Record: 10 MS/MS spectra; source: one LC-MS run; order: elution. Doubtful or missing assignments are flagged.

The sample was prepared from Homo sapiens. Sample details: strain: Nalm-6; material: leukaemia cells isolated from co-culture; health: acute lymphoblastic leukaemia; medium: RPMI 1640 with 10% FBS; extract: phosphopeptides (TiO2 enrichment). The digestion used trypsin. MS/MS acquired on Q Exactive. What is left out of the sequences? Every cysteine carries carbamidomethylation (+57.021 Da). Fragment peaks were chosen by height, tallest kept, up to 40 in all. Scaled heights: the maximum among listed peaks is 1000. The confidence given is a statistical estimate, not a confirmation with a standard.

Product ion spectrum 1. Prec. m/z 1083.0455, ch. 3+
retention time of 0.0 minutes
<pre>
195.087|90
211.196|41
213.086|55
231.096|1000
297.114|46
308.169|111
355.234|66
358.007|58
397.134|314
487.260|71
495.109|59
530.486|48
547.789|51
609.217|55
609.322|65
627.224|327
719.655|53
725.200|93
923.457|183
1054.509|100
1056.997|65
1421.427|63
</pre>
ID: GHLTSLQDAMCETMEQQLS(+79.97)S(+79.97)DPDS(+79.97)DPD - very low; alternatively GHLTSLQDAMCET(+79.97)MEQQLS(+79.97)SDPDS(+79.97)DPD - very low; alternatively GHLTSLQDAMCET(+79.97)MEQQLSS(+79.97)DPDS(+79.97)DPD - very low
The doubt is over which residue is modified.
Explained peaks (top candidate):
<pre>
195.087|90 <b2>
211.196|41 <unassigned>
213.086|55 <y2-H2O>
231.096|1000 <y2>
297.114|46 <unassigned>
308.169|111 <b3>
355.234|66 <unassigned>
358.007|58 <unassigned>
397.134|314 <unassigned>
487.260|71 <unassigned>
495.109|59 <y4-H2O>
530.486|48 <unassigned>
547.789|51 <unassigned>
609.217|55 <unassigned>
609.322|65 <unassigned>
627.224|327 <y6-H3PO4>
719.655|53 <unassigned>
725.200|93 <y6>
923.457|183 <b9>
1054.509|100 <unassigned>
1056.997|65 <unassigned>
1421.427|63 <unassigned>
</pre>

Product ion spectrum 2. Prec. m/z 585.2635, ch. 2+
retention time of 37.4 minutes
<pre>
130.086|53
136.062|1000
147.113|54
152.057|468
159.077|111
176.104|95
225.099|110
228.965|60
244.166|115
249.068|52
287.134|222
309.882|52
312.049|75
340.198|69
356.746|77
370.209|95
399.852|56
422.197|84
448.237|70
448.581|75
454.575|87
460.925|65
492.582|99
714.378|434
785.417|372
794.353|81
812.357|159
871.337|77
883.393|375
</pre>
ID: TGQAGSLSGS(+79.97)PK - moderate; alternatively TGQAGSLS(+79.97)GSPK - very low; alternatively TGQAGS(+79.97)LSGSPK - very low
The doubt is over which residue is modified.
Source protein: MYND-type zinc finger-containing chromatin reader ZMYND8 (ZMYND8, Q9ULU4)
Position in protein: 481-492
Explained peaks (top candidate):
<pre>
130.086|53 <y1-NH3>
136.062|1000 <unassigned>
147.113|54 <y1>
152.057|468 <unassigned>
159.077|111 <b2>
176.104|95 <unassigned>
225.099|110 <unassigned>
228.965|60 <unassigned>
244.166|115 <y2>
249.068|52 <unassigned>
287.134|222 <b3>
309.882|52 <unassigned>
312.049|75 <unassigned>
340.198|69 <unassigned>
356.746|77 <unassigned>
370.209|95 <y4-H3PO4>
399.852|56 <unassigned>
422.197|84 <unassigned>
448.237|70 <unassigned>
448.581|75 <unassigned>
454.575|87 <unassigned>
460.925|65 <unassigned>
492.582|99 <unassigned>
714.378|434 <y8-H3PO4>
785.417|372 <y9-H3PO4>
794.353|81 <unassigned>
812.357|159 <y8>
871.337|77 <unassigned>
883.393|375 <y9>
</pre>

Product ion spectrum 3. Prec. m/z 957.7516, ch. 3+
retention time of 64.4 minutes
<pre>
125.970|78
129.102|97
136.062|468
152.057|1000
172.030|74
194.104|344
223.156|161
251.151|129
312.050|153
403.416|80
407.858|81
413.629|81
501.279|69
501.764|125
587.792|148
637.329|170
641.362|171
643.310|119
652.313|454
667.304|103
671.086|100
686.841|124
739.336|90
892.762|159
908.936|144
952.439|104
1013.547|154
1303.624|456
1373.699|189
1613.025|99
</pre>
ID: unknown

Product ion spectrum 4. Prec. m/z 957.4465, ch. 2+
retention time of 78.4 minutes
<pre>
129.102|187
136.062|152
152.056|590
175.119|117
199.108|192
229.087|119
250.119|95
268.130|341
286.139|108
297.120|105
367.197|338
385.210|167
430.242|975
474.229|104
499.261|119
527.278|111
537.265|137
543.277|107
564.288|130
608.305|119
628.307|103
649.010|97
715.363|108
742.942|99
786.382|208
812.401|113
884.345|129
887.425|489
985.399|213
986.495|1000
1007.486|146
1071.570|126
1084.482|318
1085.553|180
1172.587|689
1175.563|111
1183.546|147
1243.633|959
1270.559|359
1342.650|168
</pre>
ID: STPTSVASVVTSAES(+79.97)PASR - very high
Modified residues: phosphorylation on S15
Bonds covered: 8 of 18
Source protein: Transcriptional repressor p66-alpha (GATAD2A, Q86YP4)
Position in protein: 326-344
Explained peaks:
<pre>
129.102|187 <unassigned>
136.062|152 <unassigned>
152.056|590 <unassigned>
175.119|117 <y1>
199.108|192 <internal-TP>
229.087|119 <unassigned>
250.119|95 <unassigned>
268.130|341 <b3-H2O>
286.139|108 <b3>
297.120|105 <unassigned>
367.197|338 <unassigned>
385.210|167 <internal-PTSV>
430.242|975 <y4>
474.229|104 <unassigned>
499.261|119 <y5-H3PO4>
527.278|111 <unassigned>
537.265|137 <unassigned>
543.277|107 <y11-H3PO4^2>
564.288|130 <unassigned>
608.305|119 <unassigned>
628.307|103 <y6-H3PO4>
649.010|97 <unassigned>
715.363|108 <y15-H3PO4^2>
742.942|99 <unassigned>
786.382|208 <y8-H3PO4>
812.401|113 <b9-H2O>
884.345|129 <y8>
887.425|489 <y9-H3PO4>
985.399|213 <y9>
986.495|1000 <y10-H3PO4>
1007.486|146 <unassigned>
1071.570|126 <unassigned>
1084.482|318 <y10>
1085.553|180 <y11-H3PO4>
1172.587|689 <y12-H3PO4>
1175.563|111 <unassigned>
1183.546|147 <y11>
1243.633|959 <y13-H3PO4>
1270.559|359 <y12>
1342.650|168 <unassigned>
</pre>

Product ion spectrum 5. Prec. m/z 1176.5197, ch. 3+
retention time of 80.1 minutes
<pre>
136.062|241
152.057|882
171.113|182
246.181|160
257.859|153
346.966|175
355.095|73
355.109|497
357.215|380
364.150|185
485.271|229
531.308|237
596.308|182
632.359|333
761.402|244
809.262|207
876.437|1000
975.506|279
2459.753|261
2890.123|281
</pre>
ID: AVSNIQENTQT(+79.97)PTVQEESEEEEVDETGVEVK - low; alternatively AVSNIQENTQTPTVQEES(+79.97)EEEEVDETGVEVK - very low; alternatively AVSNIQENTQTPT(+79.97)VQEESEEEEVDETGVEVK - very low; alternatively AVSNIQENT(+79.97)QTPTVQEESEEEEVDETGVEVK - very low
The doubt is over which residue is modified.
Source protein: Nascent polypeptide-associated complex subunit alpha (NACA, Q13765)
Position in protein: 149-179
Explained peaks (top candidate):
<pre>
136.062|241 <unassigned>
152.057|882 <unassigned>
171.113|182 <b2>
246.181|160 <y2>
257.859|153 <unassigned>
346.966|175 <unassigned>
355.095|73 <unassigned>
355.109|497 <unassigned>
357.215|380 <y3-H2O>
364.150|185 <unassigned>
485.271|229 <b5>
531.308|237 <y5>
596.308|182 <b6-NH3>
632.359|333 <y6>
761.402|244 <y7>
809.262|207 <unassigned>
876.437|1000 <y8>
975.506|279 <y9>
2459.753|261 <unassigned>
2890.123|281 <unassigned>
</pre>

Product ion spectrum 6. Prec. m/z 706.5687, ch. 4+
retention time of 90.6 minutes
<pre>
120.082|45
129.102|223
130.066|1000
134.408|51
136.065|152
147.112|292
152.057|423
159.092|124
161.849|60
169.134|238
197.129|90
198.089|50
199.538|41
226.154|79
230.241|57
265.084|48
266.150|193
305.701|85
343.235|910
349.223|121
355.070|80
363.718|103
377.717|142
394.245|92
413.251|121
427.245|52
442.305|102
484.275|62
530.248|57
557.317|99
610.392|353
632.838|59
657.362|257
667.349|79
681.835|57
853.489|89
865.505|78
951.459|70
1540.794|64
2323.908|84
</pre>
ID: KPPAPPS(+79.97)PVQSQS(+79.97)PSTNWS(+79.97)PAVPVK - low; alternatively KPPAPPS(+79.97)PVQS(+79.97)QSPSTNWS(+79.97)PAVPVK - very low; alternatively KPPAPPS(+79.97)PVQSQS(+79.97)PS(+79.97)TNWSPAVPVK - very low
The doubt is over which residue is modified.
Explained peaks (top candidate):
<pre>
120.082|45 <unassigned>
129.102|223 <y1-H2O>
130.066|1000 <unassigned>
134.408|51 <unassigned>
136.065|152 <unassigned>
147.112|292 <y1>
152.057|423 <unassigned>
159.092|124 <imm W>
161.849|60 <unassigned>
169.134|238 <internal-PV-CO>
197.129|90 <internal-PV>
198.089|50 <unassigned>
199.538|41 <unassigned>
226.154|79 <b2>
230.241|57 <unassigned>
265.084|48 <unassigned>
266.150|193 <internal-PPA>
305.701|85 <y6^2>
343.235|910 <y3>
349.223|121 <unassigned>
355.070|80 <unassigned>
363.718|103 <unassigned>
377.717|142 <b8-H3PO4^2>
394.245|92 <b4>
413.251|121 <unassigned>
427.245|52 <b9-H3PO4^2>
442.305|102 <y4>
484.275|62 <unassigned>
530.248|57 <y9-H2O^2>
557.317|99 <unassigned>
610.392|353 <y6>
632.838|59 <y12-H3PO4^2>
657.362|257 <b7-H3PO4>
667.349|79 <unassigned>
681.835|57 <y12^2>
853.489|89 <b9-H3PO4>
865.505|78 <y8-H3PO4>
951.459|70 <b9>
1540.794|64 <unassigned>
2323.908|84 <unassigned>
</pre>

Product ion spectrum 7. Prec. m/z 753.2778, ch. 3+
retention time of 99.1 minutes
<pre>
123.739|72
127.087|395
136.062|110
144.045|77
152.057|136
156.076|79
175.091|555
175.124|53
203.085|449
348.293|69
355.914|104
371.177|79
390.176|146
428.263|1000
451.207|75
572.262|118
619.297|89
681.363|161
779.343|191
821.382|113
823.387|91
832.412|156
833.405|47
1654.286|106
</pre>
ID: AMVS(+79.97)PFHS(+79.97)PPST(+79.97)PSS(+79.97)PGVR - low; alternatively AMVS(+79.97)PFHS(+79.97)PPS(+79.97)TPSS(+79.97)PGVR - very low; alternatively AMVS(+79.97)PFHS(+79.97)PPST(+79.97)PS(+79.97)SPGVR - very low
The doubt is over which residue is modified.
Explained peaks (top candidate):
<pre>
123.739|72 <unassigned>
127.087|395 <unassigned>
136.062|110 <unassigned>
144.045|77 <unassigned>
152.057|136 <unassigned>
156.076|79 <unassigned>
175.091|555 <a2>
175.124|53 <unassigned>
203.085|449 <b2>
348.293|69 <unassigned>
355.914|104 <unassigned>
371.177|79 <b4-H3PO4>
390.176|146 <y7^2>
428.263|1000 <y4>
451.207|75 <unassigned>
572.262|118 <y11-H3PO4^2>
619.297|89 <unassigned>
681.363|161 <y7-H3PO4>
779.343|191 <y7>
821.382|113 <unassigned>
823.387|91 <unassigned>
832.412|156 <unassigned>
833.405|47 <unassigned>
1654.286|106 <unassigned>
</pre>

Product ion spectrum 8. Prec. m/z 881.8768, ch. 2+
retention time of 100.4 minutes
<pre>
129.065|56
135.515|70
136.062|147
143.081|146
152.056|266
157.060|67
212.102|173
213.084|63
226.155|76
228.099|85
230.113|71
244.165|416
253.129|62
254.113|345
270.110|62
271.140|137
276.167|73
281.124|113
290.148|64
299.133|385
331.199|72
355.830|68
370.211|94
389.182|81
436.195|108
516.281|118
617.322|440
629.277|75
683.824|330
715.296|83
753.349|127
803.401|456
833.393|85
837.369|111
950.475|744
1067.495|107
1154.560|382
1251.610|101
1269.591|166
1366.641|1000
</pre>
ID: AASS(+79.97)PDGFFWTQGSPK - high; alternatively AAS(+79.97)SPDGFFWTQGSPK - very low
The doubt is over which residue is modified.
Modified residues: phosphorylation on S4
Bonds covered: 11 of 15
Source protein: Inactive tyrosine-protein kinase PRAG1 (PRAG1, Q86YV5)
Position in protein: 824-839
Explained peaks (top candidate):
<pre>
129.065|56 <unassigned>
135.515|70 <unassigned>
136.062|147 <unassigned>
143.081|146 <b2>
152.056|266 <unassigned>
157.060|67 <unassigned>
212.102|173 <b3-H2O>
213.084|63 <internal-PD>
226.155|76 <y2-H2O>
228.099|85 <unassigned>
230.113|71 <b3>
244.165|416 <y2>
253.129|62 <unassigned>
254.113|345 <unassigned>
270.110|62 <internal-PDG>
271.140|137 <unassigned>
276.167|73 <unassigned>
281.124|113 <unassigned>
290.148|64 <unassigned>
299.133|385 <b4-H3PO4>
331.199|72 <y3>
355.830|68 <unassigned>
370.211|94 <y4-H2O>
389.182|81 <unassigned>
436.195|108 <unassigned>
516.281|118 <y5>
617.322|440 <y6>
629.277|75 <unassigned>
683.824|330 <y12^2>
715.296|83 <b8-H3PO4>
753.349|127 <unassigned>
803.401|456 <y7>
833.393|85 <unassigned>
837.369|111 <unassigned>
950.475|744 <y8>
1067.495|107 <unassigned>
1154.560|382 <y10>
1251.610|101 <unassigned>
1269.591|166 <y11>
1366.641|1000 <y12>
</pre>

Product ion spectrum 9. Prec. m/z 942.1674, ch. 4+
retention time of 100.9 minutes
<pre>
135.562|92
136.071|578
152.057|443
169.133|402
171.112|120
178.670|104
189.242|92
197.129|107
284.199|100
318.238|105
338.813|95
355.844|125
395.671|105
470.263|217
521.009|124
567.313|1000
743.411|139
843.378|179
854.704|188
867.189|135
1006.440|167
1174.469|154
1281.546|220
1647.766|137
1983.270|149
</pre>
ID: GLLEDEADYVVPVEDNDENYIHPTESSS(+79.97)PPPEK at M+1 - very low; alternatively GLLEDEADYVVPVEDNDENY(+79.97)IHPTESSSPPPEK at M+1 - very low; alternatively GLLEDEADYVVPVEDNDENYIHPTES(+79.97)SSPPPEK at M+1 - very low; alternatively GLLEDEADYVVPVEDNDENYIHPTESS(+79.97)SPPPEK at M+1 - very low
The doubt is over which residue is modified.
Explained peaks (top candidate):
<pre>
135.562|92 <unassigned>
136.071|578 <unassigned>
152.057|443 <unassigned>
169.133|402 <unassigned>
171.112|120 <b2>
178.670|104 <unassigned>
189.242|92 <unassigned>
197.129|107 <unassigned>
284.199|100 <b3>
318.238|105 <unassigned>
338.813|95 <unassigned>
355.844|125 <unassigned>
395.671|105 <unassigned>
470.263|217 <y4>
521.009|124 <unassigned>
567.313|1000 <y5>
743.411|139 <unassigned>
843.378|179 <b8>
854.704|188 <unassigned>
867.189|135 <unassigned>
1006.440|167 <b9>
1174.469|154 <y20-NH3^2>
1281.546|220 <unassigned>
1647.766|137 <unassigned>
1983.270|149 <unassigned>
</pre>

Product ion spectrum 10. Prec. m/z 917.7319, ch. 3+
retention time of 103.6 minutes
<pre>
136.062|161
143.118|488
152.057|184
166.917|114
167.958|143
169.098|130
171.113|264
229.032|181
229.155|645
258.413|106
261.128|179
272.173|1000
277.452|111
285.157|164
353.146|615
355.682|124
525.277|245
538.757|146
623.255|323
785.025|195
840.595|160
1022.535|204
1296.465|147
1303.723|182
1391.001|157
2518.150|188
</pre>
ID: GLNPDGT(+79.97)PALSTLGGFS(+79.97)PASKPSS(+79.97)PR - very low; alternatively GLNPDGTPALSTLGGFS(+79.97)PAS(+79.97)KPSS(+79.97)PR - very low; alternatively GLNPDGTPALS(+79.97)TLGGFS(+79.97)PASKPSS(+79.97)PR - very low; alternatively GLNPDGTPALST(+79.97)LGGFS(+79.97)PASKPSS(+79.97)PR - very low
The doubt is over which residue is modified.
Explained peaks (top candidate):
<pre>
136.062|161 <unassigned>
143.118|488 <a2>
152.057|184 <unassigned>
166.917|114 <unassigned>
167.958|143 <unassigned>
169.098|130 <unassigned>
171.113|264 <b2>
229.032|181 <unassigned>
229.155|645 <unassigned>
258.413|106 <unassigned>
261.128|179 <unassigned>
272.173|1000 <y2>
277.452|111 <unassigned>
285.157|164 <b3>
353.146|615 <unassigned>
355.682|124 <unassigned>
525.277|245 <y5-H3PO4>
538.757|146 <unassigned>
623.255|323 <y5>
785.025|195 <unassigned>
840.595|160 <unassigned>
1022.535|204 <unassigned>
1296.465|147 <unassigned>
1303.723|182 <unassigned>
1391.001|157 <unassigned>
2518.150|188 <unassigned>
</pre>